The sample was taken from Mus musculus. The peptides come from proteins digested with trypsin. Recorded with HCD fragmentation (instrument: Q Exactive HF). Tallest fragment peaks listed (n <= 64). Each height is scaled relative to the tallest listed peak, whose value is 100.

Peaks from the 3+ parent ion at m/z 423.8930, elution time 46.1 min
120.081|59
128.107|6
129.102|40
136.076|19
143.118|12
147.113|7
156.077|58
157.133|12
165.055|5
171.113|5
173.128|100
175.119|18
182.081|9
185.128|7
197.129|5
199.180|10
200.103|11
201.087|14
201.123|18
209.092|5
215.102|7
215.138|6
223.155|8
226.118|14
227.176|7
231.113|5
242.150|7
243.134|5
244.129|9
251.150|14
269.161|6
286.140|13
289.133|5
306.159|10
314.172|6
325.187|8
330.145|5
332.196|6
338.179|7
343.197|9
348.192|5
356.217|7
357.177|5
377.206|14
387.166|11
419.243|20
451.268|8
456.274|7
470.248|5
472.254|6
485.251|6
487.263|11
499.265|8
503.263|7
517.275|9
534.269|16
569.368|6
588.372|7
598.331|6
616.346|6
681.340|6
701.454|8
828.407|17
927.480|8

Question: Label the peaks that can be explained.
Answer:
175.119  y1 +R
306.159  y2 +M
419.243  y3 +L
534.269  y4 +D
681.340  y5 +F
828.407  y6 +F
927.480  y7 +V
215.102  b2 +VD
343.197  b3 +K
289.133  y2-NH3
325.187  b3-H2O
120.081  imm. F

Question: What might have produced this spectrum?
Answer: VDKVFFDLMR [high, 99%]

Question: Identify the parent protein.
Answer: Ras-related protein Ral-A (Rala, P63321), residues 164 to 173; number of other genes with the same peptide: 1.

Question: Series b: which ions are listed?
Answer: b2 and b3.

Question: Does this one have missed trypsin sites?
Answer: After K3; 1 in total.